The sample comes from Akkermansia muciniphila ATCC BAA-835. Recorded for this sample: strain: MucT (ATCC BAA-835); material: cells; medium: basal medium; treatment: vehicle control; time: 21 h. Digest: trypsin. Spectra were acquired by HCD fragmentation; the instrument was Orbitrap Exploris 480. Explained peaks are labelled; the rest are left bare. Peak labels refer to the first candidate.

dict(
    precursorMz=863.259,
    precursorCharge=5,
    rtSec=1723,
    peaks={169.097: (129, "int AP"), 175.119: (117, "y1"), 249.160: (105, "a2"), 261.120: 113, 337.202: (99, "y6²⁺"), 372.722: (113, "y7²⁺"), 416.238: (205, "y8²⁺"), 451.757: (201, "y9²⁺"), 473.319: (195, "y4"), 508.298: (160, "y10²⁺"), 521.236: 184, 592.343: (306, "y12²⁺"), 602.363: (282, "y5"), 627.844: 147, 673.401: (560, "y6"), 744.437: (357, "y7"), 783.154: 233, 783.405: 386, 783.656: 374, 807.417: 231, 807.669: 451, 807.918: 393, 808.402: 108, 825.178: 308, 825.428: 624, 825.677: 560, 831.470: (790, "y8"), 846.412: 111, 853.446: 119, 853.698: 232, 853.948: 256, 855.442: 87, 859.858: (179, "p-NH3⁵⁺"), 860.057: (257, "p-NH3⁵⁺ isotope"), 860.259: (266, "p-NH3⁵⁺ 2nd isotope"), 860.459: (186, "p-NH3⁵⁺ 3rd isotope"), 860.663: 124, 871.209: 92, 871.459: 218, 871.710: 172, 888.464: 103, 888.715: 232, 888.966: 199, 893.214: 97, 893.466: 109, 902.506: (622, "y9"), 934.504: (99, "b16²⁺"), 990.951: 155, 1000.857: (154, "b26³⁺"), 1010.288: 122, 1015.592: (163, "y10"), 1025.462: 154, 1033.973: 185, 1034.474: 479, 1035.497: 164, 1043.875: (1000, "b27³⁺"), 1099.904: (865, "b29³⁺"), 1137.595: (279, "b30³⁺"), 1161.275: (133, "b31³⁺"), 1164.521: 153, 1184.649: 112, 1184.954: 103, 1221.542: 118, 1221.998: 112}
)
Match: YINAETRIPQPVIRTDAEAPHRPSTWEPALASAAEAVKR
Confidence: 0.90
Could also be: none
Mods: none
Elemental formula: C190H303N57O58
Theoretical neutral mass: 4311.2513 Da
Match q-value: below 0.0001
Source protein: Ferredoxin (Amuc_1611, B2ULY7)
Residues: 288-326
Protein's organism: Akkermansia muciniphila
Measured neutral mass: 4311.259 Da
Stretches of unproven order: Y1-D16, A17-W26, P28-A29, A36-K38